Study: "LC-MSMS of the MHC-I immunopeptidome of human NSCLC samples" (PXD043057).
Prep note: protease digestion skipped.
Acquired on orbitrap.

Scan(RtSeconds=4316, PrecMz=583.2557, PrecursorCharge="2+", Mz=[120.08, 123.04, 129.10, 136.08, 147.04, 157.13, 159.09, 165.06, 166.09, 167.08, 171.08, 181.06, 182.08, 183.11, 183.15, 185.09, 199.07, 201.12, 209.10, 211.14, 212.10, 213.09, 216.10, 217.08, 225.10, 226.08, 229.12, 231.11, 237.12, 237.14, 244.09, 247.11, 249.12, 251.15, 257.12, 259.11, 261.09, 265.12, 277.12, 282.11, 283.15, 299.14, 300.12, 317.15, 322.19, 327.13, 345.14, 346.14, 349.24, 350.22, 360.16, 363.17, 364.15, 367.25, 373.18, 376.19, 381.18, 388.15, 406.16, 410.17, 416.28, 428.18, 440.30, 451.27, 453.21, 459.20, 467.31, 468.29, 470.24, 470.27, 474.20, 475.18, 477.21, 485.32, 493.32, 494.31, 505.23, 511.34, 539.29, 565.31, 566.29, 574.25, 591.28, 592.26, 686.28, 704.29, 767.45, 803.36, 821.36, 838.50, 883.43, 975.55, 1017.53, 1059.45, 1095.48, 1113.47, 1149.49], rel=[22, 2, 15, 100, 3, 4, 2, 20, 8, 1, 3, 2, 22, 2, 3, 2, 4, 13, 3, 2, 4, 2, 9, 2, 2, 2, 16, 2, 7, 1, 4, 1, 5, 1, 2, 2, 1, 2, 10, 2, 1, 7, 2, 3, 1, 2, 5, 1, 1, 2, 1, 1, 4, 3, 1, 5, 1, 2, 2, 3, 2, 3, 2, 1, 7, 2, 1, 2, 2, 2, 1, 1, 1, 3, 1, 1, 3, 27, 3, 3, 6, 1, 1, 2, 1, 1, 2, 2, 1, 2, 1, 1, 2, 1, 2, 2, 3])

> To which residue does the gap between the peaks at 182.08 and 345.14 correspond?
The distance between the peaks is 163.06, which fits the residue mass of tyrosine (Y), 163.06.

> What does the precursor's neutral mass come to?
A neutral mass of 1164.497 Da follows from (m/z − 1.00728) × 2.

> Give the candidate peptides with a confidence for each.
VEFESQTYY - 0.99

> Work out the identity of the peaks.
{"Y immonium": 136.08, "F immonium": 120.08, "y1": 182.08, "b2": 229.12, "a2": 201.12, "int(EF)": 277.12, "int(SQ)": 216.10, "int(TY-CO)": 237.12, "int(SQT-H2O)": 299.14, "b3": 376.19, "y2": 345.14, "int(EF-CO)": 249.12, "int(ES-H2O)": 199.07, "int(FES)": 364.15, "int(SQT)": 317.15, "b4": 505.23, "y3-H2O": 428.18, "int(TY)": 265.12, "int(EF-H2O)": 259.11, "int(EFE-H2O)": 388.15, "int(ES)": 217.08, "b7-H2O": 803.36, "int(EFE)": 406.16, "b5": 592.26, "y4": 574.25, "int(FES-H2O)": 346.14, "int(TY-H2O)": 247.11, "b7": 821.36}

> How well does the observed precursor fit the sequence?
Calculated m/z 583.2560 implies an error of -0.6 ppm.